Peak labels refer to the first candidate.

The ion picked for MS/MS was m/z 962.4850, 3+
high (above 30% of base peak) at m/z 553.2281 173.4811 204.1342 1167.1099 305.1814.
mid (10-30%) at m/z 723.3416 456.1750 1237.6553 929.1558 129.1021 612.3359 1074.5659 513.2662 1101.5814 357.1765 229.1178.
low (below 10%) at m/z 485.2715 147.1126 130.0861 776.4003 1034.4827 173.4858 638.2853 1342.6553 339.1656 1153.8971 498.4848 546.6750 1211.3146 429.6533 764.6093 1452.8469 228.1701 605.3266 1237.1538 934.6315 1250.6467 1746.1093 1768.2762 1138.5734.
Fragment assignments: y1-H2O = 129.1021, y1-NH3 = 130.0861, y1 = 147.1126, y2 = 204.1342, internal VK = 228.1701, b2 = 229.1178, y3 = 305.1814, b3-H2O = 339.1656, b3 = 357.1765, y4 = 456.1750, a5 = 485.2715, b5 = 513.2662, y5 = 553.2281, b6 = 612.3359, y12 2+ = 638.2853, b20 2+ = 1074.5659, b21-NH3 2+ = 1101.5814, b11 = 1138.5734, b22 2+ = 1167.1099
Call: VEQGVVKPGDEVIFLPTHTTANPC(triox)TGK
Posterior probability: 90%
Mods: trioxidation on C24
Elemental formula: C125H201N33O43S
Calculated monoisotopic mass: 2884.4277 Da
Share of listed intensity explained: 62%
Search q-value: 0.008
Measured neutral mass: 2884.433 Da

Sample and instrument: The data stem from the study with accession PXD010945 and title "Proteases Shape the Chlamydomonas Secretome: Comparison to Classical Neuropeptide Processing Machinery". This one is from Chlamydomonas reinhardtii. Recorded for this sample: material: soluble secretome of mating gametes; extract: SDS-PAGE gel slice, tryptic digest. Proteolysis was carried out with trypsin. Instrument = Orbitrap Fusion; fragmentation = HCD.